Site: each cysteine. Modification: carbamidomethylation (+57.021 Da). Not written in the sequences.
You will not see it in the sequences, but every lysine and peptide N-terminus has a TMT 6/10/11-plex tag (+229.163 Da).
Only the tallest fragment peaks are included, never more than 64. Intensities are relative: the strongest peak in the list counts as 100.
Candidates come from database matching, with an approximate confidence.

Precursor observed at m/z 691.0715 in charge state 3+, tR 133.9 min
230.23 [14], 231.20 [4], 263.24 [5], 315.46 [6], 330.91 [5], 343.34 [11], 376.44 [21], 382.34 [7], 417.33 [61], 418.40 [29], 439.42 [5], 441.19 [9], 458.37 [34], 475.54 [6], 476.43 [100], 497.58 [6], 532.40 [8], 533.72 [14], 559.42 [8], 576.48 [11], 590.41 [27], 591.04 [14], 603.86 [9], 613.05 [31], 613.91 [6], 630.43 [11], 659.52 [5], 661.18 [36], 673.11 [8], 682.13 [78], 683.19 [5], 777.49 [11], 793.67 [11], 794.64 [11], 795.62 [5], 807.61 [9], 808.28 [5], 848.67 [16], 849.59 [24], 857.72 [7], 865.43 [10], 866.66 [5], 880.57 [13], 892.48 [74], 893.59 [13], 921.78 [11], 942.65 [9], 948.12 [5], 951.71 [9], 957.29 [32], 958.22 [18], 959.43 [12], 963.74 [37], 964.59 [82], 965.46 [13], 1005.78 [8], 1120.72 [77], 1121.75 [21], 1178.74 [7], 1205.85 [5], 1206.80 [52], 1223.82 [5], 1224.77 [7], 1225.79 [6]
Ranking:
1) LDTAFDLDAFKK: very strong
Mods: only the fixed ones
Monoisotopic mass: 2070.1970 Da
Intensity explained: 42%
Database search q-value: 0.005
From protein: 2-oxoglutarate dehydrogenase complex component E1 (Ogdh, Q60597)
Precursor neutral mass: 2070.193 Da
Stretches of unproven order: F10-K11
Fragment ions: [(315.46, "a1"), (343.34, "b1"), (376.44, "y1"), (458.37, "b2"), (476.43, "y4^2"), (559.42, "b3"), (590.41, "y6^2"), (630.43, "b4"), (661.18, "b10-18^2"), (777.49, "b5"), (807.61, "y10^2"), (848.67, "b11^2"), (865.43, "y11^2"), (880.57, "y3"), (892.48, "b6"), (893.59, "b6 isotope"), (951.71, "y4"), (1005.78, "b7"), (1120.72, "b8"), (1121.75, "b8 isotope")]

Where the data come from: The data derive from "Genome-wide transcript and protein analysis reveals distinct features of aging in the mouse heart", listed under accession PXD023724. Sample: Mus musculus. Recorded for this sample: strain: Diversity Outbred; material: heart; mixed in run: 10 mice of ages 6, 12 and 18 months, both sexes. For digestion, trypsin was used. Data were collected with CID fragmentation on Orbitrap Fusion. MS2 resolution: low (0.5 m/z tolerance).